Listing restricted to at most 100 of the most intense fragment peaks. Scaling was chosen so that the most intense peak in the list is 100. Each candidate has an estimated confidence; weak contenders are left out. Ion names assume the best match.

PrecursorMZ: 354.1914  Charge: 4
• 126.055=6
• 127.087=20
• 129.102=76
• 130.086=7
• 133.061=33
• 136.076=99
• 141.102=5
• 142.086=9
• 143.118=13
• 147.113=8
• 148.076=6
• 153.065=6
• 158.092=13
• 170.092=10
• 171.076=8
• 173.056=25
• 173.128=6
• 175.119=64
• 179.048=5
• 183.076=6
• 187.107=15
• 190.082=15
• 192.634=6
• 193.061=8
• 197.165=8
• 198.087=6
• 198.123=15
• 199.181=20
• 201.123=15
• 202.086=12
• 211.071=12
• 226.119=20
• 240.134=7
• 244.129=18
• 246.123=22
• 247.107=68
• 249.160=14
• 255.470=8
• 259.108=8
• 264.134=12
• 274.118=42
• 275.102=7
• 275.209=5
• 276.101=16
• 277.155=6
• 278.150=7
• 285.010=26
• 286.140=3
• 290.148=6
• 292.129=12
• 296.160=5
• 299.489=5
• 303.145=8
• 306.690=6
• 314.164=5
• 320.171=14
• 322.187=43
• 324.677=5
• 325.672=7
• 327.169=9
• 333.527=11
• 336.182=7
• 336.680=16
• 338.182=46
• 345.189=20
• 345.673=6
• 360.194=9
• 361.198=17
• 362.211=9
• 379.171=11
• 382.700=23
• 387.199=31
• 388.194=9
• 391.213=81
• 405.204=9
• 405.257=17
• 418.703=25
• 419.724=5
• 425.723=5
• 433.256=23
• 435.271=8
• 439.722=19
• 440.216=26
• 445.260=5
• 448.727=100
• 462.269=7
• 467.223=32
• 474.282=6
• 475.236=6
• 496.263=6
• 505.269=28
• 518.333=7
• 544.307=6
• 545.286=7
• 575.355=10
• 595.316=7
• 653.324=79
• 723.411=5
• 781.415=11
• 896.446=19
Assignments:
ion	m/z
y1 +R	175.119
y2 +Y	338.182
y3 +E	467.223
y4 +K[+58.0055]	653.324
y4²⁺	327.169
y5 +K	781.415
y5²⁺	391.213
y6 +D	896.446
y6²⁺	448.727
y6³⁺	299.489
y7²⁺ +L	505.269
b2 +QY	292.129
y1-NH3	158.092
y2-H2O	320.171
y5-NH3²⁺	382.700
y6-H2O²⁺	439.722
y6-NH3²⁺	440.216
y7-H2O²⁺	496.263
b2-H2O	274.118
b2-NH3	275.102
b3-H2O	387.199
a2	264.134
internal DK	244.129
internal YL-CO	249.160
internal YL	277.155
imm(Y)	136.076
First choice: QYLLDKK[+58.0055]EYR (confidence 0.70)
Observed mass: 1412.736 Da

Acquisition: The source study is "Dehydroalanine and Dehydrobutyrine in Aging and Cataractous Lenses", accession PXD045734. Species of origin: Homo sapiens. Sample conditions: material: lens fiber cells; extract: urea-insoluble fraction; lens region: inner nucleus. The digestion used trypsin. Instrument = Q Exactive; fragmentation = HCD.